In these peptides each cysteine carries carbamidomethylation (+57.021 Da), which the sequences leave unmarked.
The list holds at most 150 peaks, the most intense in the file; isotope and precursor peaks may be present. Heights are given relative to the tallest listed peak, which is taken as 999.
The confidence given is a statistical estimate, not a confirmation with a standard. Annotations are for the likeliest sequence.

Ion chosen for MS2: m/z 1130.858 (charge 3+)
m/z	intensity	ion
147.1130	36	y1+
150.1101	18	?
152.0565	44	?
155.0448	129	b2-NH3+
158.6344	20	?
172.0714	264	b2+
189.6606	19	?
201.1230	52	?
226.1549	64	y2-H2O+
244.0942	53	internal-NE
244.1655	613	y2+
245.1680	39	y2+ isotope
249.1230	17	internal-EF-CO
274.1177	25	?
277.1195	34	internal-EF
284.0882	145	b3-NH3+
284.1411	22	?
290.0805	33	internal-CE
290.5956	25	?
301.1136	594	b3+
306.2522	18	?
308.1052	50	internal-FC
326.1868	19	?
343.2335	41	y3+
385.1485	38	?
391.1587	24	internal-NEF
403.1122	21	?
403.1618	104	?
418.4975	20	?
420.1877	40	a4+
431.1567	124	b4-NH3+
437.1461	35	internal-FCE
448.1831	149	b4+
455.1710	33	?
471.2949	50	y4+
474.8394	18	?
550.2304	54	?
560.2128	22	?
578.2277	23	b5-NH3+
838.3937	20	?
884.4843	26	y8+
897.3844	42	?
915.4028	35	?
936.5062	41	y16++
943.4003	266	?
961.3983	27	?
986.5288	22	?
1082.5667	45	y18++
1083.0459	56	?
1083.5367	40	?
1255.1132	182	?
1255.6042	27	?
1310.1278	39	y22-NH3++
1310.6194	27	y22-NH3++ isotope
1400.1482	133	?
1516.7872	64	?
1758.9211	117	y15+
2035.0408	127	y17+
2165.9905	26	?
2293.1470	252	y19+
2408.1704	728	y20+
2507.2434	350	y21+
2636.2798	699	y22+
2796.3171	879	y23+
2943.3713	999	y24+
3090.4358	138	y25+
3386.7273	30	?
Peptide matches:
- GNEFFCEVDEEYIQDRFNLTGLNEQVPK: 0.99
Modified residues: only the fixed ones
Formula: C149H220N38O51S
Theoretical neutral mass: 3389.5510 Da
Cleavages seen: 17 of 27
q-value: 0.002
Neutral mass: 3389.552 Da

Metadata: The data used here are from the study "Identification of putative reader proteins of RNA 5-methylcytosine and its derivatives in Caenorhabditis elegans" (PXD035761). The origin of the sample is Caenorhabditis elegans. Sample details: material: whole worm lysate, RNA bait pulldown; time: gravid adult; medium: NGM plates with E. coli HB101. Enzyme used for proteolysis: trypsin. Run on Q Exactive. Where isotope peaks gave a fragment's charge, it was converted to its singly charged m/z.